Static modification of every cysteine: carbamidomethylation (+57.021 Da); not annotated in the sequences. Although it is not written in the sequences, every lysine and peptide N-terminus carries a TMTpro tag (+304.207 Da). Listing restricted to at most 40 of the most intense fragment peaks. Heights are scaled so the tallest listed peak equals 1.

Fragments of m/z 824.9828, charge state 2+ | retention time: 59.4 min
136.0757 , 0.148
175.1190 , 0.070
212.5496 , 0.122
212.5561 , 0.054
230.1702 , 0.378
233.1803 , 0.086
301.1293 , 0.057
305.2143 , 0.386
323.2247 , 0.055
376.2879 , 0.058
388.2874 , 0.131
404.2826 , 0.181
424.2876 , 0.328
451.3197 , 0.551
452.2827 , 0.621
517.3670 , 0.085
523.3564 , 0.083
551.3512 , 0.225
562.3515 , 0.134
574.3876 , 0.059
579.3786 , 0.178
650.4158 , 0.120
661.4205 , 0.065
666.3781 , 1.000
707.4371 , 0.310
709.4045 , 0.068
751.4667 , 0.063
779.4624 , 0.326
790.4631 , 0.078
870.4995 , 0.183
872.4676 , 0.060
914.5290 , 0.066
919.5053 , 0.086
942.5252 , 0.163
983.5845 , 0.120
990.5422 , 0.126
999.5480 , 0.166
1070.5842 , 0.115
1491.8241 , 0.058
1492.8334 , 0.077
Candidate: FVDLYGAQK
Conf.: confident
Chemical formula: C65[13C]14H123N13[15N]4O20; Precursor mass error: +1.8 ppm; Explained intensity: 73%; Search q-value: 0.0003; Order not fixed by the main ion series: none
Fragment assignments:
136.0757 , 0.148 = imm. Y
175.1190 , 0.070 = ?
212.5496 , 0.122 = ?
212.5561 , 0.054 = ?
230.1702 , 0.378 = ?
233.1803 , 0.086 = ?
301.1293 , 0.057 = ?
305.2143 , 0.386 = tag ion
323.2247 , 0.055 = ?
376.2879 , 0.058 = ?
388.2874 , 0.131 = ?
404.2826 , 0.181 = ?
424.2876 , 0.328 = a1
451.3197 , 0.551 = y1
452.2827 , 0.621 = b1
517.3670 , 0.085 = ?
523.3564 , 0.083 = a2
551.3512 , 0.225 = b2
562.3515 , 0.134 = y2-NH3
574.3876 , 0.059 = ?
579.3786 , 0.178 = y2
650.4158 , 0.120 = y3
661.4205 , 0.065 = ?
666.3781 , 1.000 = b3
707.4371 , 0.310 = y4
709.4045 , 0.068 = ?
751.4667 , 0.063 = a4
779.4624 , 0.326 = b4
790.4631 , 0.078 = ?
870.4995 , 0.183 = y5
872.4676 , 0.060 = ?
914.5290 , 0.066 = a5
919.5053 , 0.086 = ?
942.5252 , 0.163 = b5
983.5845 , 0.120 = y6
990.5422 , 0.126 = ?
999.5480 , 0.166 = b6
1070.5842 , 0.115 = b7
1491.8241 , 0.058 = ?
1492.8334 , 0.077 = ?

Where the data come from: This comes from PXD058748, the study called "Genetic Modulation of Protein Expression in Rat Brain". Taxon: Rattus norvegicus. The sample: material: whole brain. The protease used was trypsin. Fragmentation: HCD; instrument: Orbitrap Fusion.